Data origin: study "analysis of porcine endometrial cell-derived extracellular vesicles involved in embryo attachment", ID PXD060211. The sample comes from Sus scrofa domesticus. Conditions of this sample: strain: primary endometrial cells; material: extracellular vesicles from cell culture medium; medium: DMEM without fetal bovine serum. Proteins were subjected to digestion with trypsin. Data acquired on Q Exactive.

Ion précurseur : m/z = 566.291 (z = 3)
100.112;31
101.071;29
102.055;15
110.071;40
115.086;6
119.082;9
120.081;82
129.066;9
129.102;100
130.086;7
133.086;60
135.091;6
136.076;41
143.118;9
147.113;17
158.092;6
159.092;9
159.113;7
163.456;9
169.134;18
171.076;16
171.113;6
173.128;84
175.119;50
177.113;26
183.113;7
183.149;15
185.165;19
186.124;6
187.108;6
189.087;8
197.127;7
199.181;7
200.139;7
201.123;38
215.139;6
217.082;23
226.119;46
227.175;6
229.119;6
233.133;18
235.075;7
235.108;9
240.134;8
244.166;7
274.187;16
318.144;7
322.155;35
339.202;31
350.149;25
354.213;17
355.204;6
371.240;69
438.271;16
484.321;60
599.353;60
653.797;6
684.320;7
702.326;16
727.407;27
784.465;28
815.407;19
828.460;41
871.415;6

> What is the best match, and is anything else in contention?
{"SLSM(ox)SFTVTQDIPVR": "99%"}

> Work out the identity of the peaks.
173.128: a2; 120.081: immonium F; 371.240: y3; 599.353: y5; 484.321: y4; 175.119: y1; 828.460: y7; 201.123: b2; 101.071: immonium Q; 727.407: y6; 354.213: y3-NH3; 274.187: y2; 183.113: b2-H2O; 186.124: y3++; 355.204: y6-H2O++; 158.092: y1-NH3

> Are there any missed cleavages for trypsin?
Count: 0.

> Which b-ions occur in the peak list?
b2.